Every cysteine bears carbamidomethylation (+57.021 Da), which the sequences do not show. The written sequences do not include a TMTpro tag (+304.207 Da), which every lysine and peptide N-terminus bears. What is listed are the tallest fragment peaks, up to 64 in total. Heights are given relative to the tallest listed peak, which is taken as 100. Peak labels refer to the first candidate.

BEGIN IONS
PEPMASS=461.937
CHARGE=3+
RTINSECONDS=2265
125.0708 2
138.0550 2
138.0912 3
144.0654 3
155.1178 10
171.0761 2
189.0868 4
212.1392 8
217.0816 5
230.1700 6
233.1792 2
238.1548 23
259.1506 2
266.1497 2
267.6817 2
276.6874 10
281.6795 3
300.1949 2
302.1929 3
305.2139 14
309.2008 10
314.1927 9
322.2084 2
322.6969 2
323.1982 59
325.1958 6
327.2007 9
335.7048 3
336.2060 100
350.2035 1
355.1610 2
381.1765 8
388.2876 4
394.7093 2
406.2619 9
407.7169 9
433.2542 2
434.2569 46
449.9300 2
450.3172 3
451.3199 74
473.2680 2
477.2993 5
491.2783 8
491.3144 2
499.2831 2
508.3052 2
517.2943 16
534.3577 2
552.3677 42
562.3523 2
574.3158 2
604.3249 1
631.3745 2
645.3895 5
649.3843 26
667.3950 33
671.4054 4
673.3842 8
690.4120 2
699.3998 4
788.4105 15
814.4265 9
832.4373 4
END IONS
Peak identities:
* 451.3199 = y1 +K
* 552.3677 = y2 +T
* 276.6874 = y2^2
* 667.3950 = y3 +D
* 434.2569 = b1 +E
* 517.2943 = b2 +T(-h2o)
* 604.3249 = b3 +S
* 832.4373 = b5 +LD
* 534.3577 = y2-H2O
* 267.6817 = y2-H2O^2
* 649.3843 = y3-H2O
* 325.1958 = y3-H2O^2
* 499.2831 = b2-H2O
* 699.3998 = b4-H2O
* 814.4265 = b5-H2O
* 406.2619 = a1
* 171.0761 = int T(-h2o)S
* 189.0868 = int DT-CO
* 217.0816 = int DT
* 305.2139 = intact tag
Candidates, best first:
  ET(-h2o)SLDTK	very likely
PTMs: dehydration on T2
Chemical formula: C48[13C]14H104N10[15N]4O20
Matched intensity: 46%
Bonds covered: 6 of 6
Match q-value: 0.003
Protein match: Glial fibrillary acidic protein (GFAP, P14136)
Position in protein: 391-397
Precursor neutral mass: 1382.789 Da
Order not fixed by the main ion series: none

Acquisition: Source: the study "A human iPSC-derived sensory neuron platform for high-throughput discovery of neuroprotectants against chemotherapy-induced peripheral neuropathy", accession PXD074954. Source species: Homo sapiens. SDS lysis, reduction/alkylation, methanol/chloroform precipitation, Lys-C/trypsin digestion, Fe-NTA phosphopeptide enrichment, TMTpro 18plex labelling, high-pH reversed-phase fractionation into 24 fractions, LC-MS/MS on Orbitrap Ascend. Conditions of this sample: run type: fraction series; extract: Fe-NTA phosphopeptide enrichment; fraction: 11. Enzyme used for proteolysis: trypsin. Fragmentation: HCD; instrument: Orbitrap Ascend.